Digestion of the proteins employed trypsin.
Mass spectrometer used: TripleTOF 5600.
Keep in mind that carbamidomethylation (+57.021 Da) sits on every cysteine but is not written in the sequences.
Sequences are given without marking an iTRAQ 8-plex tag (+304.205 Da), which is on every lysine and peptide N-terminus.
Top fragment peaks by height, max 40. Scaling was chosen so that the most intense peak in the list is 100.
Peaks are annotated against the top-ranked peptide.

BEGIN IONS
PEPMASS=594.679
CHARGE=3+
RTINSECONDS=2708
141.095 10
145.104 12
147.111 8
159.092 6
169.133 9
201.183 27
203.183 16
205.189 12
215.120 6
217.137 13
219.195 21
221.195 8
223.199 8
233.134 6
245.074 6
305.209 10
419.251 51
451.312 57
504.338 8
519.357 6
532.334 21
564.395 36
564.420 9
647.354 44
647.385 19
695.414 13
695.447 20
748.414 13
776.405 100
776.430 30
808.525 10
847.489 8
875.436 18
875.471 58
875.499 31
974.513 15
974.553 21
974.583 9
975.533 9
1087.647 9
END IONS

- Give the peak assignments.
  y1 at 451.312, y2 at 564.395, y3 at 695.447, y4 at 808.525, b1 at 419.251, b2 at 532.334, b3 at 647.354, b4 at 776.405, b5 at 875.471, b6 at 974.553, b7 at 1087.647, a2 at 504.338, a4 at 748.414, int DE at 245.074, whole tag at 305.209

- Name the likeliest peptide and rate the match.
  NIDEVVLMLK
P(correct): 0.99